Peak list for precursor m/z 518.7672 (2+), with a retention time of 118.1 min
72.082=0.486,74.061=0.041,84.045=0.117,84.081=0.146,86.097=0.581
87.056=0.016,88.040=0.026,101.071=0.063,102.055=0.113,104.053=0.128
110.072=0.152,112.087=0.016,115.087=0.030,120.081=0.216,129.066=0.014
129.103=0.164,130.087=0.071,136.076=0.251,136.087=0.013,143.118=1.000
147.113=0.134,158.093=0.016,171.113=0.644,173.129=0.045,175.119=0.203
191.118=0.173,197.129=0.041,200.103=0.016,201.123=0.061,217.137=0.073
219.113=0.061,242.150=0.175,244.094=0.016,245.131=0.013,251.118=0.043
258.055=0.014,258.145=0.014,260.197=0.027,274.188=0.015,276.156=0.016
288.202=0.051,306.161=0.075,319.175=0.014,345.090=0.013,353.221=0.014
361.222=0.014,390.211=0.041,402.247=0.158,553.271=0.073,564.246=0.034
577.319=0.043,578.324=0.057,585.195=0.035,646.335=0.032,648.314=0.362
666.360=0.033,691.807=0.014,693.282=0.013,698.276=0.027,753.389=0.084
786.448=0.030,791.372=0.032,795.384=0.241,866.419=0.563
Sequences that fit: {"AVAFMDQVR": "confident, 99%"}
Molecular formula: C45H73N13O13S
Calculated mass: 1035.5172 Da
Explained intensity: 62%
Cleavages seen: 6 of 8
Protein match: Nuclear receptor subfamily 2 group F member 6 (NR2F6, P10588)
Position in protein: 275-283
Organism: Homo sapiens
Annotation: 72.08 -> Imm-V; 84.05 -> Imm-Q-NH3; 88.04 -> Imm-D; 101.07 -> Imm-Q; 104.05 -> Imm-M; 112.09 -> Imm-R-NH3; 120.08 -> Imm-F; 143.12 -> a(2); 158.09 -> y(1)-NH3; 171.11 -> b(2); 175.12 -> y(1); 191.12 -> int(AF-CO); 219.11 -> int(AF); 242.15 -> b(3); 244.09 -> int(DQ); 274.19 -> y(2); 402.25 -> y(3); 648.31 -> y(5); 795.38 -> y(6); 866.42 -> y(7)

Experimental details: The material is from Homo sapiens. Conditions of this sample: material: high-grade serous ovarian tumour tissue; clinical group: high-grade serous ovarian cancer. Protease: trypsin. The technique used to fragment the peptides was HCD.